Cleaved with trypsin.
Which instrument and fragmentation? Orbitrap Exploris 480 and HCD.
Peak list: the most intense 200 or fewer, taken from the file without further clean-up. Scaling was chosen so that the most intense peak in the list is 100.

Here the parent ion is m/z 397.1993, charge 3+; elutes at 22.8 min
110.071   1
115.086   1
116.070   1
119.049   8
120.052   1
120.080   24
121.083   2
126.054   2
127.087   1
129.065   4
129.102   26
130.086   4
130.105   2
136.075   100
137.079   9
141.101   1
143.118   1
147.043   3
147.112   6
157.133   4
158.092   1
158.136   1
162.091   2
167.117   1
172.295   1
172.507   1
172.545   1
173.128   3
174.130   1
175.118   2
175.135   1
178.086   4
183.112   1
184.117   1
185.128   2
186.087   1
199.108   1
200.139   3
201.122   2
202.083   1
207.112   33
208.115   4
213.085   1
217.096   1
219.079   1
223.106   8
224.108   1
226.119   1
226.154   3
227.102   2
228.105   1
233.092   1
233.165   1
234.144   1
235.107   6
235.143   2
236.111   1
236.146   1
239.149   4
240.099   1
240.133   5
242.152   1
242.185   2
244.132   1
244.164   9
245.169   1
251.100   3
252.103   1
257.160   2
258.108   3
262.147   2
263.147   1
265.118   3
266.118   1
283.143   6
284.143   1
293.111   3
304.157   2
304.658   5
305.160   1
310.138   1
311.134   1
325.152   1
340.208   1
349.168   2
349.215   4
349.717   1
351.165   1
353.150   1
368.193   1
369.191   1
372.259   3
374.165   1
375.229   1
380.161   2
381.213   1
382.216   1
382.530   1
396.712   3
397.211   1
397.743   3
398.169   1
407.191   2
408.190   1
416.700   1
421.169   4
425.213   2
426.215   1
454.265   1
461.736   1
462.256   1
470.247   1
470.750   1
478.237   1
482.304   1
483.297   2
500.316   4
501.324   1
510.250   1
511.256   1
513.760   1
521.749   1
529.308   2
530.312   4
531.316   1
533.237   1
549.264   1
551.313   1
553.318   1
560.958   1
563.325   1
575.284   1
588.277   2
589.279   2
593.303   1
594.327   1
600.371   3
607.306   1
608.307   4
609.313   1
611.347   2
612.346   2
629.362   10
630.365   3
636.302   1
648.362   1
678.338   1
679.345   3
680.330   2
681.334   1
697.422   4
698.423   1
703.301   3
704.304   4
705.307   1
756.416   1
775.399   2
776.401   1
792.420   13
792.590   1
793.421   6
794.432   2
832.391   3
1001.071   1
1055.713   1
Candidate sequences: {"YSFYEQKPK": "99%"}
Formula: C57H80N12O16 | Monoisotopic mass: 1188.5815 Da | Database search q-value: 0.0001 | Order not shown by the fragments: none
Fragment ions: {"136.075": "imm(Y)", "207.112": "int. SF-CO", "129.102": "y(1)-H2O", "120.080": "imm(F)", "792.420": "y(6)", "629.362": "y(5)", "244.164": "y(2)", "137.079": "imm(Y) isotope", "223.106": "a(2)", "235.107": "int. SF", "793.421": "y(6) isotope", "147.112": "y(1)", "500.316": "y(4)", "208.115": "int. SF-CO isotope", "421.169": "int. YEQ", "130.086": "y(1)-NH3", "265.118": "int. YE-CO", "372.259": "y(3)", "226.154": "y(2)-H2O", "293.111": "int. YE", "251.100": "b(2)", "630.365": "y(5) isotope", "258.108": "int. EQ", "130.105": "y(1)-H2O isotope", "611.347": "y(5)-H2O", "257.160": "int. QK", "612.346": "y(5)-H2O isotope", "380.161": "b(3)-H2O", "775.399": "y(6)-NH3", "121.083": "imm(F) isotope", "501.324": "y(4) isotope", "470.247": "y(7)++", "482.304": "y(4)-H2O", "398.169": "int. SFY", "242.152": "y(4)-NH3++", "513.760": "y(8)++", "245.169": "y(2) isotope", "217.096": "int. SF-H2O", "470.750": "y(7)++ isotope", "233.092": "b(2)-H2O", "252.103": "b(2) isotope", "240.099": "int. EQ-H2O", "236.111": "int. SF isotope", "549.264": "int. YEQK", "266.118": "int. YE-CO isotope", "224.108": "a(2) isotope", "461.736": "y(7)-NH3++", "776.401": "y(6)-NH3 isotope"}